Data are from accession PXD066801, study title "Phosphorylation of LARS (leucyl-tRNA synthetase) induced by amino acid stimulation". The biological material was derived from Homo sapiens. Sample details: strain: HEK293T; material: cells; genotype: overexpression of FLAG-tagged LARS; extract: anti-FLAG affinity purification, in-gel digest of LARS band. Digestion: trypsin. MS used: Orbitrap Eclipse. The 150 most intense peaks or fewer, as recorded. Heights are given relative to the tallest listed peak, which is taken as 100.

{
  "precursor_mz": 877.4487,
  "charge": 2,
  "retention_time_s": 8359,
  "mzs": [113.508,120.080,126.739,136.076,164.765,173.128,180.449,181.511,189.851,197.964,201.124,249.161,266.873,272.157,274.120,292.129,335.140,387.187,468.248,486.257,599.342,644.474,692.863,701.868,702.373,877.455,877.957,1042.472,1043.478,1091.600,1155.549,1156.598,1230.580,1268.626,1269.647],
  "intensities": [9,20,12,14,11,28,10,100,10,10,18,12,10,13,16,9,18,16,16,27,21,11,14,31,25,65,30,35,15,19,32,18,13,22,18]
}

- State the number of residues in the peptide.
  15 residues.

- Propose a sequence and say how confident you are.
  SLADVIIHEISHSWF (99%)

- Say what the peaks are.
  y8: 1042.472
y9: 1155.549
y10: 1268.626
b2: 201.124
b3: 272.157
b4: 387.187
b5: 486.257
b6: 599.342
b10: 1091.600
b13++: 701.868
b5-H2O: 468.248
b13-H2O++: 692.863
a2: 173.128
internal SW: 274.120
immonium F: 120.080
b13++ iso1: 702.373
y8 iso1: 1043.478